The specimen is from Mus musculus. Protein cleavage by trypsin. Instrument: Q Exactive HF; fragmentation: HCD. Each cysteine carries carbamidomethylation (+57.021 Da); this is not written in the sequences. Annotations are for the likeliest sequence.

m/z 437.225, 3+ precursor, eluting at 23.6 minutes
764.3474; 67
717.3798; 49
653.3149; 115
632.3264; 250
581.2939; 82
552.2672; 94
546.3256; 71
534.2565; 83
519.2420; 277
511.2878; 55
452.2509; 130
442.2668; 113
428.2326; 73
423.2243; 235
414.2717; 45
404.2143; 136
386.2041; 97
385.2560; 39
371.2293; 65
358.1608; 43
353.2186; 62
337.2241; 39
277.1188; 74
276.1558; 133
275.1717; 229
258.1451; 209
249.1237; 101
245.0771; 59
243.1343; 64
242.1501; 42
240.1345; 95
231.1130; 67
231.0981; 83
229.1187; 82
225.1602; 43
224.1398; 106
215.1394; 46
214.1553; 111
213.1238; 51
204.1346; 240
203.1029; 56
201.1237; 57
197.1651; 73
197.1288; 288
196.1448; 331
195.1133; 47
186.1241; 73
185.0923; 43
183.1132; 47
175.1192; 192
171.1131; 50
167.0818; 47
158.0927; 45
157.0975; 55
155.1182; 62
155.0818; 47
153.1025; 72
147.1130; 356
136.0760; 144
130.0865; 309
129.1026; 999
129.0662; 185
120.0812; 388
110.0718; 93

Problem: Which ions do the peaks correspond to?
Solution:
- y1 +K, 147.1130
- y2 +E, 276.1558
- y3 +F, 423.2243
- y4 +E, 552.2672
- y5 +T, 653.3149
- b3 +KIE, 371.2293
- b4 +A, 442.2668
- y1-H2O, 129.1026
- y1-NH3, 130.0865
- y2-H2O, 258.1451
- y4-H2O, 534.2565
- y6-NH3, 764.3474
- b2-NH3, 225.1602
- b3-H2O, 353.2186
- b4-NH3(2+), 213.1238
- b5-H2O, 511.2878
- a4, 414.2717
- immonium F, 120.0812

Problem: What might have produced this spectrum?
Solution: KIEASQTEFEK
Posterior probability: 90%

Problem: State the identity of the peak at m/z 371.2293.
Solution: m/z 371.2293 corresponds to b3, i.e. the first 3 residues (KIE), charge 1+.

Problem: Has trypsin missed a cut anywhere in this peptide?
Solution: Yes, 1: after K1.

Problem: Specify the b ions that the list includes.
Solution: b3 and b4.